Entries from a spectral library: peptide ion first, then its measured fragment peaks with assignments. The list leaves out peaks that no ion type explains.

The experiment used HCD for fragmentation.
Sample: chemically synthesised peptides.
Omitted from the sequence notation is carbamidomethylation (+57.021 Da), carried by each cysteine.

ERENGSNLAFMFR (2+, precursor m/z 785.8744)
102.054 110 a1
112.087 118 R-NH3 immonium
120.081 628 F immonium
129.113 152 R immonium
158.092 125 y1-NH3
175.119 999 y1
269.125 162 b2-NH3
286.150 222 b2
304.176 239 y2-H2O
305.162 322 y2-NH3
322.189 123 y2
453.230 158 y3
671.336 259 y5
712.846 194 y12-NH3^2
721.346 217 y12^2
776.867 573 precursor-H2O^2
954.437 118 b9-NH3
971.460 308 b9
985.489 127 y8
1042.512 225 y9
1090.529 152 a10
1118.533 290 b10
1156.565 120 y10
1285.594 151 y11
Assignment confidence: high, 99%